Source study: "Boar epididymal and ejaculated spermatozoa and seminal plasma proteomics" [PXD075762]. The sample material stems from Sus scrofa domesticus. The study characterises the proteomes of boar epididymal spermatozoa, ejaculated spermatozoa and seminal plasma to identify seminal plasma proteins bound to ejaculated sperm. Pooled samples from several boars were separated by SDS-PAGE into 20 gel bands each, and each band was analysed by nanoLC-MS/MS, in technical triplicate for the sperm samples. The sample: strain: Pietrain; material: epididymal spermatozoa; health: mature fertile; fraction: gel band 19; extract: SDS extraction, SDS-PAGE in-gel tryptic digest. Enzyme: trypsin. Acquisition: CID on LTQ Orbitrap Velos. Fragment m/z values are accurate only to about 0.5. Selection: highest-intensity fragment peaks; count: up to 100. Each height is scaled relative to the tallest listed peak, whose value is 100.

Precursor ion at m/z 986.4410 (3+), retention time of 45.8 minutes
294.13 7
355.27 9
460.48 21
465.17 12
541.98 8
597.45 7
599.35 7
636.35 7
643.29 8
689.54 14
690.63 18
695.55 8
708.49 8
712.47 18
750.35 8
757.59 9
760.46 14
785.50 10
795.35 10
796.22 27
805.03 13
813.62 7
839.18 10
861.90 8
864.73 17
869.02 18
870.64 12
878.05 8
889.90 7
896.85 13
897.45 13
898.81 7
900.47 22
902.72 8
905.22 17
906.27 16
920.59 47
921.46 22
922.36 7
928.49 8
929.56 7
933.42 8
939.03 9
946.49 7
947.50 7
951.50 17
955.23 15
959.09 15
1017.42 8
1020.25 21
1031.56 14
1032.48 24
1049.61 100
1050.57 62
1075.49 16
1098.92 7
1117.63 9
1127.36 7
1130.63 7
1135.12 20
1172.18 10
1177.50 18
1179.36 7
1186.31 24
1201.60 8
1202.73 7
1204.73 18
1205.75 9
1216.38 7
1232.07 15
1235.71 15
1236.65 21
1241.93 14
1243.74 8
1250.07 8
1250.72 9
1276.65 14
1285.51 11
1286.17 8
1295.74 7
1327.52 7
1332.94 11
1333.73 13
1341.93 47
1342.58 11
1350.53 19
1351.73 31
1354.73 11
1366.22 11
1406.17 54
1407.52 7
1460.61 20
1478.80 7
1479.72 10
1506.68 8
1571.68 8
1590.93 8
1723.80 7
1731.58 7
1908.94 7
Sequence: AVIKNADM(ox)SEEM(ox)QQDSVEC(cam)ATQALEK, confident
Modified residues: oxidation on M8, oxidation on M12 and carbamidomethylation on C19; Chemical formula: C118H197N33O49S3; Precursor error: -3.0 ppm; Explained intensity: 45%; Taxon: Sus scrofa; Neutral mass: 2956.301 Da; Residues the ladder does not order: A1-A6, M8-E10, S16-V17, T21-Q22
Peak identities:
460.48 y4+
689.54 y6+
760.46 y7+
920.59 y8+
1049.61 y9+
1235.71 y11+
1350.53 y12+
1478.80 y13+
597.45 b6+
712.47 b7+
1075.49 b10+
1204.73 b11+
1351.73 b12+
1479.72 b13+
861.90 b15++
1908.94 b17+
955.23 b17++
1135.12 b20++
1285.51 b23++
1341.93 b24++
1406.17 b25++
1031.56 y9-H2O+
1130.63 y10-H2O+
695.55 b7-NH3+
928.49 b9-H2O+
1333.73 b12-H2O+ or y12-NH3+
921.46 y8+ 13C
1050.57 y9+ 13C
1205.75 b11+ 13C